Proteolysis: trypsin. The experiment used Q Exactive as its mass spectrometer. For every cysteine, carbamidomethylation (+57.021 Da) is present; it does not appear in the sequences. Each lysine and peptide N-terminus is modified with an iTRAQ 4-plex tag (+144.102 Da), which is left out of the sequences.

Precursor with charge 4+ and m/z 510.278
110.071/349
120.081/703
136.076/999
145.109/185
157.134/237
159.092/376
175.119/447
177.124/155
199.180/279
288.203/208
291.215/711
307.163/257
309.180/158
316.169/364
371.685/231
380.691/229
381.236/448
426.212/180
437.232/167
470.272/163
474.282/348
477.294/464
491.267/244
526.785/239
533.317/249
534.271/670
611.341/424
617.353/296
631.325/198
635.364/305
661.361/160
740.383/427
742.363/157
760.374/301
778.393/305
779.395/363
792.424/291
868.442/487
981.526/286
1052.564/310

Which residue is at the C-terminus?
Arginine, written R.

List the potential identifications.
VHYSELLALQEHWLR (very strong, 99%)

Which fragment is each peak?
110.071 immonium H | 136.076 immonium Y | 145.109 tag ion | 159.092 immonium W | 175.119 y1 | 288.203 y2 | 307.163 b4-H2O++ | 316.169 b4++ | 371.685 b5-H2O++ | 380.691 b5++ | 381.236 b2 | 426.212 y6-NH3++ | 437.232 b6++ | 474.282 y3 | 491.267 y7++ | 526.785 y8++ | 611.341 y4 | 740.383 y5 | 742.363 b5-H2O | 760.374 b5 | 868.442 y6 | 981.526 y7 | 1052.564 y8